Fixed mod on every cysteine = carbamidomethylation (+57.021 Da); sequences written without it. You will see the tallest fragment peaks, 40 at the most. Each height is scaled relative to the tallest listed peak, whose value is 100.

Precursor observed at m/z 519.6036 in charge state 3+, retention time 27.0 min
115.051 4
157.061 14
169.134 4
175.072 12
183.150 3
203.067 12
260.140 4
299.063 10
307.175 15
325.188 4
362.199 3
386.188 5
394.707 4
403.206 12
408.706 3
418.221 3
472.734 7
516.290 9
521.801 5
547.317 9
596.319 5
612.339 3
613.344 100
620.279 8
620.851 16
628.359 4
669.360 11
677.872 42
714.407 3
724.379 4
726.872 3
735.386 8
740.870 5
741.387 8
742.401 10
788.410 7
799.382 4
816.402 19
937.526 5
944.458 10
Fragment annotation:
m/z 403.206: y3 +NNR
m/z 516.290: y4 +L
m/z 613.344: y5 +P
m/z 307.175: y5++
m/z 937.526: y8 +PVQ
m/z 547.317: y9++ +R
m/z 620.851: y10++ +F
m/z 677.872: y11++ +N
m/z 735.386: y12++ +D
m/z 203.067: b2 +SD
m/z 620.279: b5 +NFR
m/z 816.402: b7 +PV
m/z 408.706: b7++
m/z 944.458: b8 +Q
m/z 472.734: b8++
m/z 596.319: y5-NH3
m/z 724.379: y6-NH3
m/z 612.339: y10-NH3++
m/z 669.360: y11-NH3++
m/z 726.872: y12-NH3++
m/z 799.382: b7-NH3
m/z 175.072: a2
m/z 788.410: a7
m/z 325.188: int PVQ
m/z 418.221: int NFR
Sequence: SDNFRPVQPLNNR (almost certain)
Formula: C66H105N23O21; Calculated monoisotopic mass: 1555.7855 Da; Precursor mass error: +2.2 ppm; Share of listed intensity explained: 80%; Bond coverage: 9 of 12; Protein match: Carbonic anhydrase-related protein 10 (CA10, Q9NS85); Taxon: Homo sapiens; Precursor neutral mass: 1555.789 Da; Order taken from the database: P6-V7, N11-R13

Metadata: The sample was prepared from Homo sapiens. Fragmentation was done with HCD.